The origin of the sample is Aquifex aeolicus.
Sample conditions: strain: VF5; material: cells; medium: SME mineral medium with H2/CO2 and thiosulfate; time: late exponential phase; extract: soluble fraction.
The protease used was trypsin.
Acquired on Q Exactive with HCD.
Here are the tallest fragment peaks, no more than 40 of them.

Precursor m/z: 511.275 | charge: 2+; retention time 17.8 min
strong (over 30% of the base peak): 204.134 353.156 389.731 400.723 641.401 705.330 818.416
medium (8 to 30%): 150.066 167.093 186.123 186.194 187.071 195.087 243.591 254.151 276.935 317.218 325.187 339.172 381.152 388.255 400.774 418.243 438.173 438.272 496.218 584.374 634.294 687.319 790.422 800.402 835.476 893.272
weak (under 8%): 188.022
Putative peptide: GEGHGPVAIGK
Probability: 99%
Modified residues: none | Monoisotopic mass: 1020.5352 Da | Cleavages seen: 7 of 10 | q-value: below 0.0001 | Source protein: TldD protein (tldD, O67819) | Location: 84-94 | Precursor neutral mass: 1020.535 Da
Explained peaks: 204.134 y_2; 317.218 y_3; 388.255 y_4; 584.374 y_6; 641.401 y_7; 389.731 y_8++; 835.476 y_9; 418.243 y_9++; 187.071 b_2; 381.152 b_4; 438.173 b_5; 634.294 b_7; 705.330 b_8; 818.416 b_9; 186.123 y_2-H2O; 687.319 b_8-H2O; 800.402 b_9-H2O; 353.156 a_4; 790.422 a_9; 167.093 GH-CO internal; 195.087 GH internal; 254.151 GPV internal; 325.187 GPVA internal; 438.272 PVAIG internal